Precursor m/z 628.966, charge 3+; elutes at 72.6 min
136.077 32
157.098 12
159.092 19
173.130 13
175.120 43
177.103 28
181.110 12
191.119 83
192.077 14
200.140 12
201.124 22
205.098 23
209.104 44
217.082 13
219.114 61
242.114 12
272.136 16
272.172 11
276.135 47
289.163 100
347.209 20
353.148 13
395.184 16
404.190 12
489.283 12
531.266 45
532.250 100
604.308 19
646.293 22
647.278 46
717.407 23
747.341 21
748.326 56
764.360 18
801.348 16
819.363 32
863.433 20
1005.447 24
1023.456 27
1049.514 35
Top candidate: AFGVEGTTVGFATDGAN(deam)NR
Reliability: 98%
Modified residues: deamidation on N17; Calculated mass: 1883.8650 Da; Residues whose order the peaks leave open: A1-F2, V4-V9, G10-F11, G15-A16
Peak labels:
| m/z | ion |
|---|---|
| 157.098 | GV internal |
| 173.130 | TV-CO internal |
| 175.120 | y1 |
| 177.103 | FG-CO internal |
| 191.119 | a2 |
| 201.124 | TV internal |
| 205.098 | FG internal |
| 217.082 | TD internal |
| 219.114 | b2 |
| 272.136 | y2-NH3 |
| 276.135 | b3 |
| 289.163 | y2 |
| 404.190 | y3 |
| 532.250 | y5 |
| 647.278 | y6 |
| 748.326 | y7 |
| 801.348 | y8-H2O |
| 819.363 | y8 |
| 1005.447 | y10-H2O |
| 1023.456 | y10 |

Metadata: Species in the dataset: Candidatus Kuenenia stuttgartensis and Candidatus Brocadia sapporoensis. Experimental condition: material: enrichment culture biomass. The digestion used trypsin. Peptides were fragmented with HCD and the spectra were recorded on Q Exactive.